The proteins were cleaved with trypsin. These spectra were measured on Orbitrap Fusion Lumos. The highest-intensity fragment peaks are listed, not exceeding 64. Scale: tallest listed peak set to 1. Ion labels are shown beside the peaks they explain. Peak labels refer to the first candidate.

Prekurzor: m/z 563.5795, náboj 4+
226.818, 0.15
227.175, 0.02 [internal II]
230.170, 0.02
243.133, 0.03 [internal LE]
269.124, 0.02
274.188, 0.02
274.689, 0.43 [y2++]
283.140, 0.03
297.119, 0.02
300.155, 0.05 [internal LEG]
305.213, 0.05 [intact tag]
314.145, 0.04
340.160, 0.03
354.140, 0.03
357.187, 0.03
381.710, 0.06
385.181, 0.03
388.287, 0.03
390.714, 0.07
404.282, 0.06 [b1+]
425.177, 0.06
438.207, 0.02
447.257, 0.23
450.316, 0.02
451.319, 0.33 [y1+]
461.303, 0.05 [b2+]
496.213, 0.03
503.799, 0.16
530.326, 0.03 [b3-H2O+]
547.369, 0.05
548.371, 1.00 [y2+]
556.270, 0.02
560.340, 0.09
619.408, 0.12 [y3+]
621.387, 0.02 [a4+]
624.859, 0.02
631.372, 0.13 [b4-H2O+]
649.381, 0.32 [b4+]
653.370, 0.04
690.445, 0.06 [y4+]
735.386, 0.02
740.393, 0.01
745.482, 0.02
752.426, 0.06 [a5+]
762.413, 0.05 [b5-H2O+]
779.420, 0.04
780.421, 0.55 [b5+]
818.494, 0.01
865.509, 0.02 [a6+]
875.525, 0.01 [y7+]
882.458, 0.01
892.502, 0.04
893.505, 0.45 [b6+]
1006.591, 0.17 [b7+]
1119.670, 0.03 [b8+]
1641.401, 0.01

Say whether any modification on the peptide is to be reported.
Yes, this peptide carries a TMTpro tag on the N-terminus and a TMTpro tag on K18.

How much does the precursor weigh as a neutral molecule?
First m/z − 1.00728, then × 4: 2250.289 Da.

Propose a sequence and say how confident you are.
[TMTpro]-VGSTMIILEGAGGAAAPK[TMTpro] (confidence 99%)

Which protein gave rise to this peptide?
Dihydrolipoamide acetyltransferase component of pyruvate dehydrogenase complex (pdhC, Q6MPR6), residues 186 to 203.